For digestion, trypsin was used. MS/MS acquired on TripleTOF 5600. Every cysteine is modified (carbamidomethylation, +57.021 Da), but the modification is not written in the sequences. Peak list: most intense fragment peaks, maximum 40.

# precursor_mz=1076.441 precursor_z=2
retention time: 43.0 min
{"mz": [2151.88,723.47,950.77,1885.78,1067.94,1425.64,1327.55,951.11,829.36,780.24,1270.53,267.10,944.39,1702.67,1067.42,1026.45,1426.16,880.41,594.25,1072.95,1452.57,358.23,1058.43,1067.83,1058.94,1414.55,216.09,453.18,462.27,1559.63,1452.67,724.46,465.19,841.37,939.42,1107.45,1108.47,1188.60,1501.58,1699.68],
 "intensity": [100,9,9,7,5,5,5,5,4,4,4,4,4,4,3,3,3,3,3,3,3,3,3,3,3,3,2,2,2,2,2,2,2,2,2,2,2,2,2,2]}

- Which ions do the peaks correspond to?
  267.10 (y2 +TM[Oxidation]), 453.18 (y3 +W), 829.36 (y6 +GRY), 944.39 (y7 +D), 1107.45 (y8 +Y), 1270.53 (y9 +Y), 1327.55 (y10 +G), 1414.55 (y11 +S), 1501.58 (y12 +S), 1702.67 (y15 +GSG), 216.09 (b2 +TN), 594.25 (b6), 1699.68 (b16), 1885.78 (b17 +W), 1067.42 (precursor-H2O++), 1067.94 (precursor-NH3++)

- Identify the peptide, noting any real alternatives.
  1. TNFSGSGSSGYYDGRYWTM[Oxidation] - probable

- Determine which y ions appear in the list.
  y2, y3, y6, y7, y8, y9, y10, y11, y12 and y15.

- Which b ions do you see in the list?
  b2, b6, b16 and b17.